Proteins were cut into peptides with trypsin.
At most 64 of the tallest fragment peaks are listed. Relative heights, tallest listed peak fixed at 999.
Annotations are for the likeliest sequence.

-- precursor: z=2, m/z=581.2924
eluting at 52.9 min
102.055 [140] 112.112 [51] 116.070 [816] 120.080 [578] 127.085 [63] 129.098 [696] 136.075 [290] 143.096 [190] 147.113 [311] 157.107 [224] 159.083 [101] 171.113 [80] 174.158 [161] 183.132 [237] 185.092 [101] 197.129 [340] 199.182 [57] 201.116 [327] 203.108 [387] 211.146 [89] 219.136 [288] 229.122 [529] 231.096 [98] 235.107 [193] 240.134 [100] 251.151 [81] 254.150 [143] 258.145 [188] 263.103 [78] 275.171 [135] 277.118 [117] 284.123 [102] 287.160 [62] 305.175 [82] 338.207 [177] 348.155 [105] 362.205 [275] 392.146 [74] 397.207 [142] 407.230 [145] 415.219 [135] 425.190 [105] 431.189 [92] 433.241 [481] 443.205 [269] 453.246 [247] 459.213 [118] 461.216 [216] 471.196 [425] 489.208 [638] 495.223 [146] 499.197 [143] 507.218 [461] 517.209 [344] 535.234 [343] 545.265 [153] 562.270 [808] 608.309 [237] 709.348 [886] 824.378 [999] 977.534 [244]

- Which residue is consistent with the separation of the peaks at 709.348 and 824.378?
  The separation is 115.030, consistent with aspartate (D) at residue mass 115.027.

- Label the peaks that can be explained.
  147.113 (y1) | 275.171 (y2) | 362.205 (y3) | 433.241 (y4) | 709.348 (y6) | 824.378 (y7) | 338.207 (b3) | 258.145 (y2-NH3) | 197.129 (a2) | 348.155 (int FEA) | 392.146 (int DFE) | 102.055 (E immonium) | 120.080 (F immonium)

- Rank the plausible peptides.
  [-17.0265]-QILDFEASQK - 99%

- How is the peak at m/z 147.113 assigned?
  The peak at m/z 147.113 is assigned to y1, which represents the last residue (K), charge 1+.

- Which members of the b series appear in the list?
  b3.

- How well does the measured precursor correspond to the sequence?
  Calculated m/z: 581.2930; error: -1.0 ppm.